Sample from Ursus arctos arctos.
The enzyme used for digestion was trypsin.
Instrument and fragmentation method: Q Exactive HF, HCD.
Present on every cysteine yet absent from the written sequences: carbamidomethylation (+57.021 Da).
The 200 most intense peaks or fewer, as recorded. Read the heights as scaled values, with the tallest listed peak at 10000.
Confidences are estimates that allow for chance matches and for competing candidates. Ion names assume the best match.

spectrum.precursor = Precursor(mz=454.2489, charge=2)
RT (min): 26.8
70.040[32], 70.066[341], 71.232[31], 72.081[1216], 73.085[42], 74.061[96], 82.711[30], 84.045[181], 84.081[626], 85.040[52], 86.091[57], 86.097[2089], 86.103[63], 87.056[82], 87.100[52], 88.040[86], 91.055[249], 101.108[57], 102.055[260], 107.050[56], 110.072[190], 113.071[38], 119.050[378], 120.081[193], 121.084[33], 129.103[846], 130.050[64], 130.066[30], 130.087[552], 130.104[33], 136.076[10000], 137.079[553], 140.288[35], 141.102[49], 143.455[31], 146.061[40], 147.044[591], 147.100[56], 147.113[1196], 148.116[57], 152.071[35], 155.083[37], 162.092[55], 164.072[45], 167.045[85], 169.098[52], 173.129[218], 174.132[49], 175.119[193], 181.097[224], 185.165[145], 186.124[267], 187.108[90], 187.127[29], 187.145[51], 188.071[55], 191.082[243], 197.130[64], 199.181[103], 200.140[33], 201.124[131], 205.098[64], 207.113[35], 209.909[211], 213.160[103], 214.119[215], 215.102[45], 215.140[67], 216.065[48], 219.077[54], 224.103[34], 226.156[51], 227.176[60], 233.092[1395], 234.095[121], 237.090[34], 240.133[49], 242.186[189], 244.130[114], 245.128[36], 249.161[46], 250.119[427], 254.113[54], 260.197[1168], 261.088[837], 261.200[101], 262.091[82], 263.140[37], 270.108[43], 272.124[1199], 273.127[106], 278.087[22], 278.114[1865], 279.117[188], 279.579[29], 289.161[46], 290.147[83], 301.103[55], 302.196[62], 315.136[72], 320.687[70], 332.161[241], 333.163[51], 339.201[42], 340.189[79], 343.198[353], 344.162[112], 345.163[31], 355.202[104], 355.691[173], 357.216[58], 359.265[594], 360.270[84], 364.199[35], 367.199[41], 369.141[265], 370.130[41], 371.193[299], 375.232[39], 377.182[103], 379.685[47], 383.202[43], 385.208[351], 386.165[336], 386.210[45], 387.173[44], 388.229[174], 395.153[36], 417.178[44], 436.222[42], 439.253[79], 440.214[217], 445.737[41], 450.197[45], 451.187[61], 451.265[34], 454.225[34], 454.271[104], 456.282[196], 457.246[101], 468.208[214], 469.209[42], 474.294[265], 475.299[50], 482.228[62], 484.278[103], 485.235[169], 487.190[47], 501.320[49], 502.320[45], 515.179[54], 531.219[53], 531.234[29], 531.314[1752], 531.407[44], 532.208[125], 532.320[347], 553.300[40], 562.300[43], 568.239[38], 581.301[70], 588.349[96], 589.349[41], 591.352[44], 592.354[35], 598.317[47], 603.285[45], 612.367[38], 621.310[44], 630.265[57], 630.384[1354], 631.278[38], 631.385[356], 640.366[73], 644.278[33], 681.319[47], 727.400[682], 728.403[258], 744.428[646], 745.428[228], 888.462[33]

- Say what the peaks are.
  136.076 imm. Y, 86.097 imm. L/I, 278.114 b_2+, 531.314 y_5+, 630.384 y_6+, 72.081 imm. V, 272.124 VGD internal, 147.113 y_1+, 260.197 y_2+, 129.103 y_1-H2O+, 261.088 b_2-NH3+, 727.400 y_7-NH3+, 744.428 y_7+, 84.081 imm. K-NH3, 359.265 y_3+, 137.079 imm. Y M+1, 130.087 y_1-NH3+, 250.119 a_2+, 631.385 y_6+ M+1, 385.208 GDVL internal, 532.320 y_5+ M+1, 386.165 NVGD internal, 371.193 VGDV internal, 186.124 NV-CO internal, 474.294 y_4+, 728.403 y_7-NH3+ M+1, 745.428 y_7+ M+1, 214.119 NV internal, 456.282 y_4-H2O+, 242.186 y_2-H2O+, 279.117 b_2+ M+1, 185.165 VL-CO internal, 532.208 b_5-NH3+, 273.127 VGD internal M+1, 213.160 VL internal, 377.182 b_3+, 261.200 y_2+ M+1, 187.108 DV-CO internal, 88.040 imm. D, 360.270 y_3+ M+1, 87.056 imm. N, 262.091 b_2-NH3+ M+1, 101.108 imm. K, 148.116 y_1+ M+1, 531.219 b_5-H2O+, 87.100 imm. L/I M+1, 475.299 y_4+ M+1, 386.210 GDVL internal M+1, 215.102 DV internal, 417.178 b_4-NH3+, 73.085 imm. V M+1, 445.737 parent-NH3++, 631.278 b_6-NH3+, 612.367 y_6-H2O+, 364.199 y_7-NH3++, 187.127 NV-CO internal M+1

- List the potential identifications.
  YNVGDVLK, 99%

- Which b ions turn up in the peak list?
  b2 and b3.